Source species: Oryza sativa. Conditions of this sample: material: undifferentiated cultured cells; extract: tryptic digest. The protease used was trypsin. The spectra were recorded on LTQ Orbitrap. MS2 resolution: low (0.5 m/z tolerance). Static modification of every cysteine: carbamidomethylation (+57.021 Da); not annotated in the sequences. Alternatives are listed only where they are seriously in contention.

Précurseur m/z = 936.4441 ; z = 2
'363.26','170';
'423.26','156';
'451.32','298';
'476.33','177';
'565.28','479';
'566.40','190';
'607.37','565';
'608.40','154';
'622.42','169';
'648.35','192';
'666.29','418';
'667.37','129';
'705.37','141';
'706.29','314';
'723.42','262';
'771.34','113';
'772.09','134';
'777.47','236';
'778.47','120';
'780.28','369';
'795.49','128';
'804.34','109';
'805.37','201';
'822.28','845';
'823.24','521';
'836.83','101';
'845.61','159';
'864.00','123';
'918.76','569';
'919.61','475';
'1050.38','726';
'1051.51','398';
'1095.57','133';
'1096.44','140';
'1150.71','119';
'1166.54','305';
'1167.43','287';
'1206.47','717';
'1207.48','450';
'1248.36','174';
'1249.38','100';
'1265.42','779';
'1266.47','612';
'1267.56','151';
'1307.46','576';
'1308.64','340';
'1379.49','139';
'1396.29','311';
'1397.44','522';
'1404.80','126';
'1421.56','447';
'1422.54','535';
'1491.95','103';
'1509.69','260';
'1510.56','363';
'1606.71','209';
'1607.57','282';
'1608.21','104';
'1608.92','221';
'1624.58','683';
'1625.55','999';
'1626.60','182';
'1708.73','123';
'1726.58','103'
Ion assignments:
| m/z | ion |
|---|---|
| 363.26 | y3 |
| 476.33 | y4 |
| 565.28 | b5 |
| 566.40 | b5 M+1 |
| 607.37 | y5 |
| 608.40 | y5 M+1 |
| 666.29 | b6 |
| 667.37 | b6 M+1 |
| 706.29 | y6 |
| 777.47 | y7 |
| 778.47 | y7 M+1 |
| 780.28 | y14²⁺ |
| 822.28 | b8 |
| 823.24 | b8 M+1 |
| 845.61 | y15²⁺ |
| 1050.38 | y9 |
| 1051.51 | y9 M+1 |
| 1095.57 | b10 |
| 1166.54 | b11 |
| 1206.47 | y11 |
| 1207.48 | y11 M+1 |
| 1248.36 | b12-NH3 |
| 1249.38 | b12-NH3 M+1 |
| 1265.42 | b12 |
| 1266.47 | b12 M+1 |
| 1307.46 | y12 |
| 1308.64 | y12 M+1 |
| 1379.49 | b13-NH3 |
| 1396.29 | b13 |
| 1421.56 | y13 |
| 1509.69 | b14 |
| 1606.71 | b15-H2O |
| 1607.57 | b15-NH3 |
| 1624.58 | b15 |
| 1708.73 | b16-NH3 |
Interpretation: [Gln->pyro-Glu]-QAMHNTGVLCAVMLDTK (99%)
Modifications: cyclisation to pyroglutamate on the N-terminus; Precursor error: -0.2 ppm; Matched intensity: 64%; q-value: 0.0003